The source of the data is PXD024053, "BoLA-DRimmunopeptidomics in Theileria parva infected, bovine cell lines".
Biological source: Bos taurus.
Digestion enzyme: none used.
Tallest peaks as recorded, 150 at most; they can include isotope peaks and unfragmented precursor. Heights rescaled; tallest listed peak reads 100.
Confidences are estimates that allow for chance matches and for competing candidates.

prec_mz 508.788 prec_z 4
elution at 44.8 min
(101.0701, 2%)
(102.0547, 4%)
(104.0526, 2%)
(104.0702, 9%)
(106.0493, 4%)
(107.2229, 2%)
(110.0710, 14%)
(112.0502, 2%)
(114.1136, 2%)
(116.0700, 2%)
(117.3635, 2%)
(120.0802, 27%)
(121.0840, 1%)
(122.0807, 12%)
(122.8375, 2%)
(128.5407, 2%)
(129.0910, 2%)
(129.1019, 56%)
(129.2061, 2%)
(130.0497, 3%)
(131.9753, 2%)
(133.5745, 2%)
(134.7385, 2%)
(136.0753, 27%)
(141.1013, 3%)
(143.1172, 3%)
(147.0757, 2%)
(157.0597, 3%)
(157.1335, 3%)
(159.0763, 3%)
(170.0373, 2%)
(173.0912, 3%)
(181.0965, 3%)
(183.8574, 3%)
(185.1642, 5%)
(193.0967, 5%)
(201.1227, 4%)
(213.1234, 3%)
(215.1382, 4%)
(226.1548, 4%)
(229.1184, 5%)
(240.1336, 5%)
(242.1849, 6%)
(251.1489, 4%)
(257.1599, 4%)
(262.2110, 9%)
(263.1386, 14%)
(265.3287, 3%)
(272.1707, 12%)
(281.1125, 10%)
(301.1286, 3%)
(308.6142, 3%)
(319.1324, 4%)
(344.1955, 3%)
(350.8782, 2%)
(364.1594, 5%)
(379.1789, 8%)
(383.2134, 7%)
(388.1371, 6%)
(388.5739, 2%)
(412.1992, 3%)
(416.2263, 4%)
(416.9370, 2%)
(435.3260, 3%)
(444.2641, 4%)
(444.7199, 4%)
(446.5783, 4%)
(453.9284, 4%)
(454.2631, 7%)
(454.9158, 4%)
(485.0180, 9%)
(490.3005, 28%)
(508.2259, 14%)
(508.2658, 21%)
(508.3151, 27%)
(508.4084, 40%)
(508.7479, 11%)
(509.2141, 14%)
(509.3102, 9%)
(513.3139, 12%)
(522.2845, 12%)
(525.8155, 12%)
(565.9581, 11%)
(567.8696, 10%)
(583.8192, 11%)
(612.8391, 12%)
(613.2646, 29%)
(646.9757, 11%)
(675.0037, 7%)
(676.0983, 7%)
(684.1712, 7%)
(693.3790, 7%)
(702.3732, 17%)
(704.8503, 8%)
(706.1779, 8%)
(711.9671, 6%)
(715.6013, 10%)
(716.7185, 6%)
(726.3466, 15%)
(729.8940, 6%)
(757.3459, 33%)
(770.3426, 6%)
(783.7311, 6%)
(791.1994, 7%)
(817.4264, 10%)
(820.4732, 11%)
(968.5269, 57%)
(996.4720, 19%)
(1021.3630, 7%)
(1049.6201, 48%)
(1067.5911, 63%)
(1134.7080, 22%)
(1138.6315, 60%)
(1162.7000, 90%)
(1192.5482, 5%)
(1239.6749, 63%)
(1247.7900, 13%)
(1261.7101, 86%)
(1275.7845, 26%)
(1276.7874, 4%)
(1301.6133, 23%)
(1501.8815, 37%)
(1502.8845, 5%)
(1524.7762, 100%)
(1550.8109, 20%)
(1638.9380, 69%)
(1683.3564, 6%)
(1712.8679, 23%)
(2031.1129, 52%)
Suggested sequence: LKRDLKSAHLLPEHIFD (98%)
Modifications: none
Formula: C93H150N26O25
Backbone bonds with an ion: 8 of 16
From protein: Integrin alpha-6 (ITGA6, E1BFQ6)
Position in protein: 331-347
Organism: Bos taurus
Precursor neutral mass: 2031.123 Da
Fragment assignments: 281.1125 is y2, 757.3459 is y6, 379.1789 is y6^2, 242.1849 is b2, 513.3139 is b4, 257.1599 is b4^2, 1049.6201 is b9, 1162.7000 is b10, 1275.7845 is b11, 1501.8815 is b13, 1638.9380 is b14, 1134.7080 is a10, 1247.7900 is a11, 364.1594 is int PEH, 102.0547 is imm. E, 110.0710 is imm. H, 120.0802 is imm. F, 121.0840 is imm. F iso1, 1276.7874 is b11 iso1, 1502.8845 is b13 iso1